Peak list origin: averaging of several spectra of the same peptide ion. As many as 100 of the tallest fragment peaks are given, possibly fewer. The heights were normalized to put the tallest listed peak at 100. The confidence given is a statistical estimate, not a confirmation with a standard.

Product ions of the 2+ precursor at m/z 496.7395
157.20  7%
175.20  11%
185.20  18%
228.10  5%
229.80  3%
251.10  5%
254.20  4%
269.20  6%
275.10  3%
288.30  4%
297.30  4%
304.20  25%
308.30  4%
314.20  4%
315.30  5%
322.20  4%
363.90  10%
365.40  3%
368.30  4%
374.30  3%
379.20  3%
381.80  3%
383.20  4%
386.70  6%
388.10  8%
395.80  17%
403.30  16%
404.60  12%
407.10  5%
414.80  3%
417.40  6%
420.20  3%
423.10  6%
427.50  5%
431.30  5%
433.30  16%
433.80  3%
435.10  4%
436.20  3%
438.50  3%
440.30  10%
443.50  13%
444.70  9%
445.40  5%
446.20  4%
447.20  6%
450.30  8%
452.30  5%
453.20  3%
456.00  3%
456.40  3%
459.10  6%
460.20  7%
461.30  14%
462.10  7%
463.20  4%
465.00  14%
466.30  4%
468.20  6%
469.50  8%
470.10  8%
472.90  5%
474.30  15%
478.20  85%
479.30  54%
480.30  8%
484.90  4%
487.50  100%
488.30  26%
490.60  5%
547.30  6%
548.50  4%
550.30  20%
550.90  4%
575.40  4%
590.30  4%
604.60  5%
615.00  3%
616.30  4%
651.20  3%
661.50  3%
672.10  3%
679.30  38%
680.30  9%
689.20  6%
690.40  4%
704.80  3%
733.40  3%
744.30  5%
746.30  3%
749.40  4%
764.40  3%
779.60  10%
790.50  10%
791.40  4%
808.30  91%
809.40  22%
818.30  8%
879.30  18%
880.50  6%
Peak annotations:
ion	m/z
y1	175.20
y2	304.20
y3	403.30
y4	550.30
y5	679.30
y6	808.30
y7	879.30
y7^2+	440.30
b2	185.20
b3	314.20
b5	590.30
b7	818.30
y6-H2O^2+	395.80
parent-H2O^2+	487.50
y5 isotope	680.30
y6 isotope	809.40
First choice: LAEEM(ox)VER [near certain]
PTMs: oxidation on M5
Monoisotopic mass: 991.4644 Da
Source protein: Nucleoporin alm1 (alm1, Q9UTK5)
Residues: 951-958
Order not shown by the fragments: none

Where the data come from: The sample analysed here came from Schizosaccharomyces pombe. The data were collected using CID fragmentation. The fragment scans are low resolution (about ±0.5 m/z).